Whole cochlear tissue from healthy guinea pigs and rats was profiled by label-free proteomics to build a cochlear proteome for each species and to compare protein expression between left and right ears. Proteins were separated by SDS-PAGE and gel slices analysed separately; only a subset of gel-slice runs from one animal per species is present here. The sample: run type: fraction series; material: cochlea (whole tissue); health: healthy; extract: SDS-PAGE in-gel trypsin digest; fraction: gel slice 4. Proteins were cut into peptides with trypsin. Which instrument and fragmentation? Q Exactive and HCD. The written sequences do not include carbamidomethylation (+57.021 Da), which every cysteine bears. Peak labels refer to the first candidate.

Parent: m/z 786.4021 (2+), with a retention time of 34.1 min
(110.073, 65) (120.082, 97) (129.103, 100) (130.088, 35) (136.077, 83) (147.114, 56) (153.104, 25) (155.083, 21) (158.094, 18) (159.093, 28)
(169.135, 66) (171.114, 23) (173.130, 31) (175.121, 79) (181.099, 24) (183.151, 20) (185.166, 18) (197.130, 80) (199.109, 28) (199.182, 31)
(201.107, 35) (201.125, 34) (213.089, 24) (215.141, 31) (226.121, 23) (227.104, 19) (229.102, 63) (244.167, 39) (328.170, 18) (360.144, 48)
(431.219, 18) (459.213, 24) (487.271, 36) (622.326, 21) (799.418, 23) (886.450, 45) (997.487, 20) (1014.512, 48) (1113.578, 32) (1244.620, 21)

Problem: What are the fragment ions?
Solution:
  175.121 y1
  799.418 y7
  886.450 y8
  1014.512 y9
  1113.578 y10
  1244.620 y11
  197.130 b2
  328.170 b3
  459.213 b4
  158.094 y1-NH3
  997.487 y9-NH3
  169.135 a2
  431.219 a4
  171.114 int(IG)
  173.130 int(SI-CO)
  201.107 int(PM-CO)
  201.125 int(SI)
  229.102 int(PM)
  360.144 int(PMM)
  120.082 imm. F
  136.077 imm. Y

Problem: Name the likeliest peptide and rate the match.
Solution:
- VPMMVQSGSIGYFR (confidence 99%)

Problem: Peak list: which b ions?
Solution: b2, b3 and b4.

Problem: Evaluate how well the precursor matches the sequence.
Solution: We calculate m/z 786.3891, so the error is +16.6 ppm.